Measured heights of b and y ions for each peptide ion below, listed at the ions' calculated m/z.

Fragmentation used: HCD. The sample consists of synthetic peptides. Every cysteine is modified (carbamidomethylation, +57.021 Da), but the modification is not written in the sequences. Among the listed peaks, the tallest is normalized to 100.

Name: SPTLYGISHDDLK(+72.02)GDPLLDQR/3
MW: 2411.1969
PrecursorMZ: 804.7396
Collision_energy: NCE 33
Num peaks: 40
175.12 10 y1+
185.09 15 b2+
286.14 14 b3+
303.18 57 y2+
371.22 5 y6++
399.22 6 b4+
418.20 9 y3+
428.73 1 y7++
531.29 10 y4+
557.30 1 y9++
562.29 3 b5+
593.77 3 b11++
619.31 2 b6+
644.37 7 y5+
732.39 1 b7+
741.43 100 y6+
797.40 9 y13++
836.40 1 b15++
840.91 10 y14++
856.45 7 y7+
897.46 2 y15++
913.47 40 y8+
925.97 18 y16++
956.48 1 b9+
1007.50 21 y17++
1055.52 1 b19++
1064.04 7 y18++
1071.51 1 b10+
1113.59 16 y9+
1114.56 14 y19++
1119.55 1 b20++
1186.54 6 b11+
1226.67 8 y10+
1299.62 8 b12+
1341.70 7 y11+
1456.73 10 y12+
1499.74 1 b13+
1593.79 3 y13+
1671.79 3 b15+
1680.82 3 y14+

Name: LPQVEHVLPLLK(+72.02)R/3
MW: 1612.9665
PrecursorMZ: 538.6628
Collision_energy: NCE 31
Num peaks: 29
175.12 24 y1+
211.14 19 b2+
301.21 1 y4++
339.20 3 b3+
349.73 37 y5++
352.69 19 b6++
375.24 3 y2+
402.22 24 b7++
406.27 4 y6++
438.27 1 b4+
458.77 4 b8++
488.32 11 y3+
507.29 1 b9++
524.34 4 y8++
567.31 6 b5+
588.86 2 y9++
601.40 6 y4+
698.46 100 y5+
702.42 7 y11++
704.37 24 b6+
750.95 13 y12++
803.44 12 b7+
811.54 15 y6+
910.61 3 y7+
916.53 4 b8+
1047.67 1 y8+
1126.66 1 b10+
1176.71 2 y9+
1275.78 1 y10+

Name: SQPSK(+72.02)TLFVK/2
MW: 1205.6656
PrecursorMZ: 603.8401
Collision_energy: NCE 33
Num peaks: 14
147.11 11 y1+
216.10 38 b2+
246.18 5 y2+
393.25 7 y3+
404.25 1 y6++
447.77 1 y7++
496.29 56 y8++
506.33 6 y4+
600.30 1 b5+
607.38 9 y5+
701.35 2 b6+
807.50 7 y6+
894.53 21 y7+
991.58 100 y8+

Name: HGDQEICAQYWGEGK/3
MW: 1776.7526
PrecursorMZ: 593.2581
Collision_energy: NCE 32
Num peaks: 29
147.11 13 y1+
195.09 10 b2+
204.13 35 y2+
219.59 1 b4++
284.11 11 b5++
310.11 8 b3+
333.18 11 y3+
340.65 6 b6++
370.17 1 y6++
390.20 42 y4+
420.67 7 b7++
438.17 26 b4+
469.72 2 y8++
549.74 2 y9++
567.22 100 b5+
576.28 49 y5+
601.75 1 b10++
606.28 2 y10++
680.30 57 b6+
694.79 1 b11++
739.34 37 y6+
840.33 16 b7+
867.40 14 y7+
911.37 5 b8+
938.44 25 y8+
1039.43 10 b9+
1098.47 18 y9+
1202.49 3 b10+
1211.55 1 y10+

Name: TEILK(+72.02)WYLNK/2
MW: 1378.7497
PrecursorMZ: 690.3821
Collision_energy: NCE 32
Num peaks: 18
147.11 19 y1+
231.10 100 b2+
261.16 39 y2+
344.18 41 b3+
362.19 2 y5++
374.24 25 y3+
457.27 4 b4+
462.25 5 y6++
518.79 5 y7++
537.30 20 y4+
575.34 1 y8++
657.38 2 b5+
723.38 44 y5+
923.50 22 y6+
1036.58 27 y7+
1119.61 3 b8+
1149.67 14 y8+
1278.71 2 y9+

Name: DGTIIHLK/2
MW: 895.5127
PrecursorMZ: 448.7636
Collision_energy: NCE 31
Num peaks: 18
147.11 37 y1+
173.06 27 b2+
255.67 1 y4++
260.20 37 y2+
274.10 45 b3+
312.22 11 y5++
319.17 1 b6++
362.74 14 y6++
387.19 11 b4+
391.25 16 y7++
397.26 53 y3+
500.27 2 b5+
510.34 100 y4+
623.42 67 y5+
637.33 9 b6+
724.47 20 y6+
750.41 4 b7+
781.49 5 y7+

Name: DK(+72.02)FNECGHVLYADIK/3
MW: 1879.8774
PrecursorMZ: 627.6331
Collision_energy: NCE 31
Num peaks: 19
147.11 55 y1+
260.20 100 y2+
316.15 77 b2+
375.22 15 y3+
446.26 11 y4+
463.22 16 b3+
479.77 6 y8++
508.28 4 y9++
577.26 1 b4+
609.32 16 y5+
652.82 1 y11++
706.30 1 b5+
709.84 1 y12++
722.41 25 y6+
821.48 14 y7+
866.33 1 b6+
923.36 1 b7+
958.54 4 y8+
1015.56 11 y9+